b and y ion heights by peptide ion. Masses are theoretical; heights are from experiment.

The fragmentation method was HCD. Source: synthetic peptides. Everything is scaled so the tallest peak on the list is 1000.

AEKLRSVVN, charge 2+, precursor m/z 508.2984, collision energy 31
```
133.061   980 (y1)
201.087   500 (b2)
232.129   360 (y2)
392.737   340 (b7++)
408.259   920 (y7++)
442.266   1000 (b4)
472.780   280 (y8++)
574.331   300 (y5)
598.367   80 (b5)
687.415   640 (y6)
784.468   640 (b7)
815.510   540 (y7)
883.536   870 (b8)
```

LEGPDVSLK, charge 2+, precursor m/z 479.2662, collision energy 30
```
147.113   110 (y1)
243.134   370 (b2)
260.197   50 (y2)
300.155   50 (b3)
329.692   60 (y6++)
347.229   200 (y3)
358.203   50 (y7++)
446.297   90 (y4)
561.324   70 (y5)
658.377   110 (y6)
715.398   1000 (y7)
844.441   230 (y8)
```

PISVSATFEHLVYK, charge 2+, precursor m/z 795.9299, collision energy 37
```
147.113   340 (y1)
211.144   1000 (b2)
298.176   760 (b3)
310.176   390 (y2)
397.245   30 (b4)
409.245   190 (y3)
484.277   30 (b5)
522.329   160 (y4)
535.269   180 (b10++)
659.388   300 (y5)
788.430   110 (y6)
935.499   120 (y7)
1036.546   150 (y8)
1069.531   40 (b10)
1107.583   100 (y9)
1194.615   290 (y10)
1293.684   40 (y11)
1380.716   240 (y12)
```

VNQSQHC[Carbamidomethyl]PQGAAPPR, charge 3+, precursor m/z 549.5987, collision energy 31
```
175.119   140 (y1)
214.119   350 (b2)
342.177   130 (b3)
369.224   670 (y3)
397.219   240 (y8++)
440.262   400 (y4)
477.235   90 (y9++)
511.299   190 (y5)
545.764   250 (y10++)
568.320   1000 (y6)
568.749   140 (b10++)
653.309   430 (y12++)
717.339   310 (y13++)
774.360   380 (y14++)
793.432   580 (y8)
854.357   140 (b7)
953.462   340 (y9)
1090.521   90 (y10)
```

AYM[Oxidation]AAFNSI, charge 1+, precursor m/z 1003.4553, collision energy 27
```
219.134   20 (y2)
235.108   40 (b2)
333.177   40 (y3)
382.143   600 (b3)
453.180   780 (b4)
480.245   60 (y4)
524.217   1000 (b5)
622.320   60 (y6)
671.286   410 (b6)
769.355   60 (y7)
785.329   100 (b7)
872.361   150 (b8)
```

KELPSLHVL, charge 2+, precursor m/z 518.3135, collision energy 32
```
132.102   110 (y1)
231.170   160 (y2)
258.145   110 (b2)
333.203   60 (y6++)
368.229   310 (y3)
371.229   290 (b3)
403.232   1000 (b7++)
452.766   160 (b8++)
481.313   50 (y4)
555.314   70 (b5)
568.345   60 (y5)
665.398   670 (y6)
668.398   740 (b6)
778.482   320 (y7)
805.457   350 (b7)
904.525   10 (b8)
907.525   140 (y8)
```

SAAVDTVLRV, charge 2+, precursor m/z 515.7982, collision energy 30
```
118.086   40 (y1)
159.076   450 (b2)
230.114   610 (b3)
274.187   50 (y2)
329.182   80 (b4)
387.271   100 (y3)
444.209   30 (b5)
486.340   90 (y4)
587.388   250 (y5)
702.414   1000 (y6)
801.483   390 (y7)
872.520   370 (y8)
913.510   10 (b9)
943.557   10 (y9)
```

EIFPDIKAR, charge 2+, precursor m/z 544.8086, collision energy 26
```
175.119   30 (y1)
243.134   370 (b2)
246.156   20 (y2)
301.685   20 (y5++)
350.211   390 (y6++)
374.251   40 (y3)
390.202   70 (b3)
422.234   20 (b7++)
423.745   810 (y7++)
480.287   40 (y8++)
487.335   100 (y4)
602.362   70 (y5)
699.415   1000 (y6)
846.483   350 (y7)
```

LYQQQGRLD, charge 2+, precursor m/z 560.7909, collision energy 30
```
134.045   70 (y1)
247.129   80 (y2)
277.155   360 (b2)
294.659   40 (y5++)
358.688   10 (y6++)
403.230   70 (y3)
405.213   230 (b3)
422.717   220 (y7++)
437.730   90 (b7++)
460.251   550 (y4)
494.272   20 (b8++)
504.249   200 (y8++)
533.272   80 (b4)
588.310   440 (y5)
661.330   30 (b5)
716.369   730 (y6)
844.427   1000 (y7)
874.453   70 (b7)
1007.490   200 (y8)
```

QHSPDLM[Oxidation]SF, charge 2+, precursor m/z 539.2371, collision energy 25
```
166.086   390 (y1)
253.118   1000 (y2)
266.125   70 (b2)
339.664   60 (b6++)
353.157   70 (b3)
400.154   150 (y3)
413.182   460 (b7++)
456.698   170 (b8++)
565.237   80 (b5)
678.321   370 (b6)
725.317   40 (y6)
812.349   30 (y7)
825.356   640 (b7)
912.388   150 (b8)
```

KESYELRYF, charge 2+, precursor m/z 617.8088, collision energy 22
```
166.086   40 (y1)
258.145   140 (b2)
329.150   80 (y2)
345.177   70 (b3)
453.738   120 (b7++)
485.251   100 (y3)
508.240   50 (b4)
535.269   280 (b8++)
598.335   330 (y4)
637.283   190 (b5)
727.377   190 (y5)
750.367   40 (b6)
890.441   170 (y6)
906.468   60 (b7)
977.473   950 (y7)
1106.515   1000 (y8)
```